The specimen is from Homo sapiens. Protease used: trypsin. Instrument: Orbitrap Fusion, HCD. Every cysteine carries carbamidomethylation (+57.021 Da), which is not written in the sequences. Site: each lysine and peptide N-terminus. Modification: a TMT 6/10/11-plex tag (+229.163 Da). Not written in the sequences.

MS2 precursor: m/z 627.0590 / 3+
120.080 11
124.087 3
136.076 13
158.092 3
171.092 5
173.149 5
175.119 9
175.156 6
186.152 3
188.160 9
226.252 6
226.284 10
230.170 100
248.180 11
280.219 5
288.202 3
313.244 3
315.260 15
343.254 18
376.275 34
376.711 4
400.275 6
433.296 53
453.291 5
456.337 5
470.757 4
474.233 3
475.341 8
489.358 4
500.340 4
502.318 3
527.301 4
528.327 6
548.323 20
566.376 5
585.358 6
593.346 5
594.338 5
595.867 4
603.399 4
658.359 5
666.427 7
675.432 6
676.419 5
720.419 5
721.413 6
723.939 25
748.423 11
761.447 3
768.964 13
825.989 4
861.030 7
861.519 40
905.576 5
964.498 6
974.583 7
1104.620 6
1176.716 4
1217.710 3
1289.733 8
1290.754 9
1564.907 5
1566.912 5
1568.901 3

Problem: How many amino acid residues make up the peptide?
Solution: Its length is 11 residues.

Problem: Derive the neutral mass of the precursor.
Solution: Evaluating 3 × (m/z − 1.00728) gives 1878.155 Da.

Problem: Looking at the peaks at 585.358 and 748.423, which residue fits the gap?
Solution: The observed gap, 163.065, agrees with the residue mass of tyrosine (Y), 163.063.

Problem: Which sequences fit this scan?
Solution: IGQGYLIKDGK [almost certain, 99%]

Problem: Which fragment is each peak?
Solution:
136.076: immonium Y
230.170: tag ion
315.260: a1
343.254: b1
376.275: y1
400.275: b2
433.296: y2
453.291: y4^2
500.340: a3
528.327: b3
548.323: y3
566.376: y6^2
585.358: b4
666.427: b8^2
676.419: y8^2
720.419: a5
723.939: b9^2
748.423: b5
768.964: y10^2
905.576: y4
974.583: b7

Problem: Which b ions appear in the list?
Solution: b1, b2, b3, b4, b5, b7, b8 and b9.

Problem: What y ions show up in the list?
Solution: y1, y2, y3, y4, y6, y8 and y10.

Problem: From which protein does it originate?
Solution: Large ribosomal subunit protein uL3 (RPL3, P39023), residues 287 to 297.